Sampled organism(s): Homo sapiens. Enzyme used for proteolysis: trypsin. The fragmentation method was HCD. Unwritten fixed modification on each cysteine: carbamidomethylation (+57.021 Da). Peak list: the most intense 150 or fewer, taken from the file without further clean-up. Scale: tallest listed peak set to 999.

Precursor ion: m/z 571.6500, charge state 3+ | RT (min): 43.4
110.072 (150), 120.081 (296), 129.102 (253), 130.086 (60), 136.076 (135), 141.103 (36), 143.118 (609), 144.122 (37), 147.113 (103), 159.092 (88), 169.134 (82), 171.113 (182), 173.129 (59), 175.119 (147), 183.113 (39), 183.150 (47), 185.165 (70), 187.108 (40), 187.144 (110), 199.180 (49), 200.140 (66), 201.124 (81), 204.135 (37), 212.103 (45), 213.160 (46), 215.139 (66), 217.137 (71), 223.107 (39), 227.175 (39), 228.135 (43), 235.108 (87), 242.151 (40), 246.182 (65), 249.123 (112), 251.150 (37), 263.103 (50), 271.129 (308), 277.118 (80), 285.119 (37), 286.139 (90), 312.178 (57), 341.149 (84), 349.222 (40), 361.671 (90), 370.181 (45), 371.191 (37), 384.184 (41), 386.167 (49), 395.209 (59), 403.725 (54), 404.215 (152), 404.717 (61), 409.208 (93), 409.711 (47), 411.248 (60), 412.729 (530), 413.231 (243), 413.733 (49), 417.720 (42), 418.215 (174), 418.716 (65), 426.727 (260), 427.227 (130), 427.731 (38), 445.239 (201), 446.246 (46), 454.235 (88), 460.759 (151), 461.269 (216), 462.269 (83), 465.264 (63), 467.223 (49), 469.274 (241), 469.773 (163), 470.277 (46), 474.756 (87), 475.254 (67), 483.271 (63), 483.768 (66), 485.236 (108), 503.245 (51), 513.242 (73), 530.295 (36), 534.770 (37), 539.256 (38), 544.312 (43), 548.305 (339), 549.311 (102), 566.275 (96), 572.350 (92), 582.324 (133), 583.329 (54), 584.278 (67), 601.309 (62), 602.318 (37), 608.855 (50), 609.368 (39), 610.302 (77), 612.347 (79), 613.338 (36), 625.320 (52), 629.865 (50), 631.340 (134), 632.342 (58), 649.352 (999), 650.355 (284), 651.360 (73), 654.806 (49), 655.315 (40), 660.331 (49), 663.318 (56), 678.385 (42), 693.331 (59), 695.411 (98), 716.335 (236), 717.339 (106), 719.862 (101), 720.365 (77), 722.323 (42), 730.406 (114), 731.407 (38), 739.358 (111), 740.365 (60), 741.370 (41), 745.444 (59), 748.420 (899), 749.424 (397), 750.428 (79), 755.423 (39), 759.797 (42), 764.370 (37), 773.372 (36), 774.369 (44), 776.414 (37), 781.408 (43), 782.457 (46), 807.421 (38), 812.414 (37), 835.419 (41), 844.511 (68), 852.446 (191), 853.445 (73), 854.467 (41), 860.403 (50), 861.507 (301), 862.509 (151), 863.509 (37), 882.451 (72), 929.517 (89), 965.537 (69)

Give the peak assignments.
- 129.102: y1-H2O
- 130.086: y1-NH3
- 147.113: y1
- 246.182: y2
- 271.129: b2
- 361.671: b6-NH3++
- 370.181: b6++
- 417.720: b7-H2O++
- 418.215: b7-NH3++
- 418.716: b7-NH3++ isotope
- 426.727: b7++
- 427.227: b7++ isotope
- 427.731: b7++ 2nd isotope
- 461.269: y5
- 462.269: y5 isotope
- 474.756: b8-NH3++
- 475.254: b8-NH3++ isotope
- 483.271: b8++
- 530.295: y6-H2O
- 548.305: y6
- 549.311: y6 isotope
- 625.320: b5
- 631.340: y7-H2O
- 632.342: y7-H2O isotope
- 649.352: y7
- 650.355: y7 isotope
- 651.360: y7 2nd isotope
- 730.406: y8-H2O
- 731.407: y8-H2O isotope
- 739.358: b6
- 740.365: b6 isotope
- 741.370: b6 2nd isotope
- 748.420: y8
- 749.424: y8 isotope
- 750.428: y8 2nd isotope
- 835.419: b7-NH3
- 852.446: b7
- 853.445: b7 isotope
- 861.507: y9
- 862.509: y9 isotope
- 863.509: y9 2nd isotope
- 965.537: b8

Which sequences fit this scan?
(ac)-DLKPENILVTSGGTVK (90%)